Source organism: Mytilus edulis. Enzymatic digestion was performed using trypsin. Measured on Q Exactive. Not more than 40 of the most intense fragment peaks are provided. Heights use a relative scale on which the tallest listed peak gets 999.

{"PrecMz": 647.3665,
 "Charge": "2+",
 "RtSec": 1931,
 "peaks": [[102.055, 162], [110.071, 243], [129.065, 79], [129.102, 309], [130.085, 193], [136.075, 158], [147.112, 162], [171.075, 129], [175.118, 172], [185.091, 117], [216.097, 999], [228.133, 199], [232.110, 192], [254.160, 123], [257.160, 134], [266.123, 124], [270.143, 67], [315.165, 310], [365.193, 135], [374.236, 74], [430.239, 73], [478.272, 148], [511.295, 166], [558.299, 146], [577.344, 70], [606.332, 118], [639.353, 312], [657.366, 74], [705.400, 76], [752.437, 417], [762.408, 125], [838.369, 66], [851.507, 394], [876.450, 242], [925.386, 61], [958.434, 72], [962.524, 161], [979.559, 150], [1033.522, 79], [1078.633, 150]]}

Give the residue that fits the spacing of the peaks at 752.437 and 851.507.
The residue matching the gap of 99.070 is valine (V), residue mass 99.068.

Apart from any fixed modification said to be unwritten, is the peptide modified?
No, nothing to report.

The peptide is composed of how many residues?
Residues: 12.

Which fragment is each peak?
b2 (216.097), y7 (752.437), y8 (851.507), y6 (639.353), b3 (315.165), y1-H2O (129.102), Imm-H (110.071), internal-VQ (228.133), y1-NH3 (130.085), y4 (511.295), y1 (147.112), y10 (1078.633), y9 (979.559), internal-HVQ (365.193), y2-H2O (257.160), internal-GAH (266.123), internal-GA (129.065), y3 (374.236)

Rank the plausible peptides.
TNVQVIGAHVQK
Certainty: 99%